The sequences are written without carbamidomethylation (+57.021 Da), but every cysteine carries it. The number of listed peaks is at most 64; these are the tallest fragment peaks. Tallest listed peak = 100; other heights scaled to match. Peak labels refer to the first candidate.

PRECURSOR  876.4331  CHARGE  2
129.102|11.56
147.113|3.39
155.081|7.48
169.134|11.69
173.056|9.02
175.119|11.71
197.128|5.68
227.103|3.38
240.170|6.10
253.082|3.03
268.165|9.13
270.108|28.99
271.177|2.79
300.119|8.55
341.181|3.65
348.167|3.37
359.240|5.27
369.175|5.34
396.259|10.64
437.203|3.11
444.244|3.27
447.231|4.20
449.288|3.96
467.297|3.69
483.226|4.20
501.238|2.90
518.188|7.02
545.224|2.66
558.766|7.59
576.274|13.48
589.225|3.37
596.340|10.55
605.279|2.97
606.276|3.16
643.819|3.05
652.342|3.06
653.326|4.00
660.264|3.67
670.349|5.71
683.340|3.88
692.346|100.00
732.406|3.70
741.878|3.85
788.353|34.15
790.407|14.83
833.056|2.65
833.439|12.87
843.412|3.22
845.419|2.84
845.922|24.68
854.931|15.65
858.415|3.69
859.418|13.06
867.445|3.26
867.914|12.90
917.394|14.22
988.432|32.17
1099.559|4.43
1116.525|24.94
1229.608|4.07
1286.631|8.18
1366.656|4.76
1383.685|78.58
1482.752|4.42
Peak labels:
- 155.081: int PG
- 169.134: int PV-28
- 173.056: b1
- 175.119: y1
- 197.128: int PV
- 227.103: int EP
- 268.165: int PGI
- 270.108: b2
- 341.181: a3
- 369.175: b3
- 396.259: int PGIK
- 447.231: y4
- 467.297: int PGIKA
- 558.766: y10^2
- 576.274: y5
- 596.340: int PGIKAE
- 643.819: y12^2
- 683.340: y13-18^2
- 692.346: y13^2
- 741.878: y14^2
- 788.353: y7
- 790.407: y15^2
- 867.914: precursor-17^2
- 917.394: y8
- 988.432: y9
- 1116.525: y10
- 1229.608: y11
- 1286.631: y12
- 1366.656: y13-17
- 1383.685: y13
- 1482.752: y14
Likeliest peptide: [Carbamyl]-EPVPGIKAEPDESNAR (0.99)
Molecular formula: C73H118N22O28
Theoretical neutral mass: 1750.8486 Da
Intensity explained: 72%
Cleavages seen: 12 of 15
Stretches of unproven order: P10-D11, S13-A15

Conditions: Sample species: Homo sapiens. Experimental condition: clinical group: histologically normal; time: adult; material: natural killer cells; extract: basic reversed-phase peptide fractionation; method: basic reversed-phase fractionation, LTQ Orbitrap Elite; fraction: 01. Spectra were acquired by HCD fragmentation.